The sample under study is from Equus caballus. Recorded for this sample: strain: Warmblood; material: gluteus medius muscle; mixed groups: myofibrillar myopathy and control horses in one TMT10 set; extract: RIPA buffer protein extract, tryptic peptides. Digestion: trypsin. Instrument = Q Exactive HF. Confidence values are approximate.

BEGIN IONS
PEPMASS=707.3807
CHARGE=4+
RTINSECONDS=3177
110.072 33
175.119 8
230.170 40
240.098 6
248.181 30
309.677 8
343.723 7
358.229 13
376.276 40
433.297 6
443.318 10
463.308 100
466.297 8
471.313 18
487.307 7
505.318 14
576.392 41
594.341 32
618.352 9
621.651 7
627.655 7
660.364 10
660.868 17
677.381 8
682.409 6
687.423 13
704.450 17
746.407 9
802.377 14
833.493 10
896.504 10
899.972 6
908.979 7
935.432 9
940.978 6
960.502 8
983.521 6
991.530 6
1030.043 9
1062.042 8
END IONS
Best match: [TMT6plex]-QIM[Oxidation]QVDEHARPQTTLEQLSK[TMT6plex]
Probability: 99%
Close rivals: none found
PTMs: a TMT 6/10/11-plex tag on the N-terminus, oxidation on M3 and a TMT 6/10/11-plex tag on K20
Elemental formula: C115[13C]8H206N32[15N]2O39S
Calculated mass: 2825.5111 Da
Mass error: -6.2 ppm
Explained intensity: 66%
Cleavages seen: 12 of 19
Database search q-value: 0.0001
Protein match: Mitochondrial 3-ketoacyl-CoA thiolase-like protein (ACAA2, K9K2H8)
Protein positions: 215-234
Organism: Equus caballus
Measured neutral mass: 2825.494 Da
Identified fragments:
immonium H	110.072
whole tag	230.170
y4-H2O^2	343.723
b1	358.229
y1	376.276
a2	443.318
y2	463.308
b2	471.313
y3	576.392
b3	618.352
b14^3	627.655
b4-CH4SO	682.409
y4-NH3	687.423
y4	704.450
b4	746.407
y5	833.493
b6-CH4SO	896.504
b14^2	940.978
b6	960.502
y15^2	991.530
b16^2	1062.042